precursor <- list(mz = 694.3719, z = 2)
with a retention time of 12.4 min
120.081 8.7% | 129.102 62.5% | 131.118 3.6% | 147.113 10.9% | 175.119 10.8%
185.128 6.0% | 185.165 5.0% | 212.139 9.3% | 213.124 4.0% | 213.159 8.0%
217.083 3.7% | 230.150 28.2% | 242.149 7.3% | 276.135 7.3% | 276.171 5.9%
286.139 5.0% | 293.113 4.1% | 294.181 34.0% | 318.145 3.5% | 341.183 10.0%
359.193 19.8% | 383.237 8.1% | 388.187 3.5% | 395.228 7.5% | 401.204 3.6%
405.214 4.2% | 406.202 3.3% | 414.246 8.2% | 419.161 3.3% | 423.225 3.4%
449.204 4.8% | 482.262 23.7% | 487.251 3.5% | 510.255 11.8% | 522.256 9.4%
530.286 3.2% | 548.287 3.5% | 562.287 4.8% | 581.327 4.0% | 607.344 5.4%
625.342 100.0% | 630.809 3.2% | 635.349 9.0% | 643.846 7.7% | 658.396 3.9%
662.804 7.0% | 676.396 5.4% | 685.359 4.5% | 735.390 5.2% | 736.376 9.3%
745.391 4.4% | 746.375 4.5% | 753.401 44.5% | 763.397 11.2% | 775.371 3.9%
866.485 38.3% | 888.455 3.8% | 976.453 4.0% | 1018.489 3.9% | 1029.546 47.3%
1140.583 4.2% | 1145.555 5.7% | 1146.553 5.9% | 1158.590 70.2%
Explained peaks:
y6: 625.34
y10: 1158.59
y9: 1029.55
y7: 753.40
y8: 866.49
b2: 230.15
b3: 359.19
b6: 763.40
y1: 175.12
b3-H2O: 341.18
b4: 522.26
b2-H2O: 212.14
y7-NH3: 736.38
y4: 414.25
y11++: 643.85
LQ internal: 242.15
b6-NH3: 746.38
precursor-H2O++: 685.36
b6-H2O: 745.39
y10-H2O: 1140.58
YLQ internal: 405.21
EY internal: 293.11
b2-NH3: 213.12
Best match: TKEYLQPNPAAR (confidence 99%)
Modifications: none; Monoisotopic mass: 1386.7256 Da; Intensity explained: 59%; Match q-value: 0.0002; From protein: Endophilin-A2 (SH3GL1, A0A2B4RDN4); Location: 54-65; Organism: Stylophora pistillata; Precursor neutral mass: 1386.729 Da; Stretches of unproven order: P7-N8, P9-A11

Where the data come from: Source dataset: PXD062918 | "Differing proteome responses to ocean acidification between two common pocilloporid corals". Organism of origin: Stylophora pistillata. Conditions of this sample: material: whole body tissue; treatment: seawater pCO2 ~940 ppm; time: 62 days; medium: seawater at 28 C; method: Q Exactive HF, label-free. Cleavage enzyme: trypsin. The experiment used HCD for fragmentation.